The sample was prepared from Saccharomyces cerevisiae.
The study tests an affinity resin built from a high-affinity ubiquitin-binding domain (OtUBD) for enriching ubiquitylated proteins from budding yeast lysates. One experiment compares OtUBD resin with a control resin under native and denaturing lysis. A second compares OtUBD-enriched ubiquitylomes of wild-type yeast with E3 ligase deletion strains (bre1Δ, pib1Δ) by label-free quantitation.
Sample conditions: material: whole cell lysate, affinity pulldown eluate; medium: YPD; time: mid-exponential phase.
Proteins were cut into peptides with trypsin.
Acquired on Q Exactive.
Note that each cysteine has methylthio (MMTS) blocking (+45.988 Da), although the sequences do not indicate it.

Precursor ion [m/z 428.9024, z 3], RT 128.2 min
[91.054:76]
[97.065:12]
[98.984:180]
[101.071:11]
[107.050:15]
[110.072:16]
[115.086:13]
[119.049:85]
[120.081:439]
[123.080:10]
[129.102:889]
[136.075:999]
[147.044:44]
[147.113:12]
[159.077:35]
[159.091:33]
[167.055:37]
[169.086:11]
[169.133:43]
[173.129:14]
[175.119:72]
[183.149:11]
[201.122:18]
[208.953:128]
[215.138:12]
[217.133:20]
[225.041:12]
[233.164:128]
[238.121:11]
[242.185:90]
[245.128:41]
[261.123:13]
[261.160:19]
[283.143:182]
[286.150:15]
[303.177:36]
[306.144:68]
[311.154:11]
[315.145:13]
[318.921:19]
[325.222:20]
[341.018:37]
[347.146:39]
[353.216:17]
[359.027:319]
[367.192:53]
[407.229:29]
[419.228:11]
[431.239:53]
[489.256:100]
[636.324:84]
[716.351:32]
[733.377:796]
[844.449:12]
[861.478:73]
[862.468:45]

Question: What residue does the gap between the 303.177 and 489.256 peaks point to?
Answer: The gap equals 186.079 and corresponds to tryptophan (W), which has a residue mass of 186.079.

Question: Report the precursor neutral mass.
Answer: The neutral mass is 1283.685 Da, from (m/z − 1.00728) × 3.

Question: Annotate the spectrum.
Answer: 101.071 imm(Q), 120.081 imm(F), 136.075 imm(Y), 159.091 imm(W), 175.119 y1, 217.133 int(PF-CO), 233.164 int(FL-CO), 242.185 int(LK), 245.128 int(PF), 261.160 int(FL), 283.143 a2, 286.150 y2-NH3, 303.177 y2, 315.145 int(WQ), 367.192 y5²⁺, 431.239 y6²⁺, 489.256 y3, 636.324 y4, 716.351 y5-NH3, 733.377 y5, 844.449 y6-NH3, 861.478 y6

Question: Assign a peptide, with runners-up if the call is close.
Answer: YFLKPFWQR - 99%